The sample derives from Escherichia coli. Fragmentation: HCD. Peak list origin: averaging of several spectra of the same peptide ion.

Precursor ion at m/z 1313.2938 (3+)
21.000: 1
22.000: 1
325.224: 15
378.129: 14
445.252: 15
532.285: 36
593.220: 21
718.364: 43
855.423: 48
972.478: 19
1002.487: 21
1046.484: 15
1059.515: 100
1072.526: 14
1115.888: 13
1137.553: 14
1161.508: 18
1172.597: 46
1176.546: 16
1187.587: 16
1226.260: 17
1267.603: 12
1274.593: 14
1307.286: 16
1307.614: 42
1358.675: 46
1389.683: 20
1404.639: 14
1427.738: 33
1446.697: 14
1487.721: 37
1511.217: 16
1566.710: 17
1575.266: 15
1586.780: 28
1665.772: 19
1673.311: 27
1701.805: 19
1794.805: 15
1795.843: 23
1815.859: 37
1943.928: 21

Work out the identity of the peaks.
445.252 y4
532.285 y5 +S
718.364 y6 +W
855.423 y7 +H
1002.487 y8 +F
1059.515 y9 +G
1172.597 y10 +L
1358.675 y11 +W
1487.721 y12 +E
1586.780 y13 +V
1701.805 y14 +D
1815.859 y15 +N
1943.928 y16 +K
972.478 y16^2
1072.526 y18^2 +SI
1446.697 y24^2
1511.217 y25^2 +E
1575.266 y26^2 +K
1673.311 y28^2 +PV
1187.587 y30^3 +TN
378.129 b3 +FDD
593.220 b5 +TN
1046.484 b9
1161.508 b10 +D
1274.593 b11 +I
1566.710 b13 +EY
1665.772 b14 +V
1794.805 b15 +E
1176.546 b20^2
1307.286 p-H2O^3
1307.614 p-NH3^3
325.224 int PVK

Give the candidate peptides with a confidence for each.
1. FDDTNPVKEDIEYVESIKNDVEWLGFHWSGNVR (confidence 99%)